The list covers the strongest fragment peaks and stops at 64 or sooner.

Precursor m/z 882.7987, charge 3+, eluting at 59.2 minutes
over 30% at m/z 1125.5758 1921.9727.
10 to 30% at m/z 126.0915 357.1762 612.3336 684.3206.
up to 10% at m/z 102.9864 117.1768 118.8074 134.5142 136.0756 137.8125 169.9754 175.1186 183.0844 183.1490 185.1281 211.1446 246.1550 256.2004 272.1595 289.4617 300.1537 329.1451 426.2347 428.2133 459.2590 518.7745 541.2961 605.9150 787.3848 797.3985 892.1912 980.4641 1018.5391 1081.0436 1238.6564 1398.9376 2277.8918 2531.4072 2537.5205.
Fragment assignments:
- 175.12: y1+ +R
- 246.16: y2+ +A
- 787.38: y7+
- 1125.58: y10+ +PLQ
- 1238.66: y11+ +I
- 1921.97: y17+
- 185.13: b2+ +IA
- 612.33: b6+
- 1018.54: b19-H2O++
- 183.15: int IP-CO
- 211.14: int IP
- 272.16: int EK(+42.01)-CO
- 300.15: int EK(+42.01)
- 329.15: int AAGE
- 357.18: int GEK(+42.01)
- 426.23: int PLSQ
- 428.21: int AGEK(+42.01)
- 684.32: int PLSQEE
- 126.09: immonium K(ac)-NH3
Candidate sequences:
1. IAAGEK(+42.01)IPLSQEEIPLQGHAFEAR 0.90
Formula: C118H188N32O37 | Calculated monoisotopic mass: 2645.3813 Da | Share of listed intensity explained: 77% | Backbone bonds with an ion: 8 of 23 | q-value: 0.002 | Protein: Methylcrotonoyl-CoA carboxylase subunit alpha, mitochondrial (Mccc1, Q99MR8) | Taxon: Mus musculus | Observed mass: 2645.374 Da | Order not fixed by the main ion series: I1-A2, A3-K6, P8-E13, P15-Q17, G18-E22

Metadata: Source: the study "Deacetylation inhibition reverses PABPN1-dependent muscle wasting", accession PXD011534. This one is from Mus musculus. The sample: genotype: PABPN1 knockdown (shRNA); extract: acetyl-lysine peptide enrichment. Proteolysis: trypsin. Analysis was carried out on Q Exactive.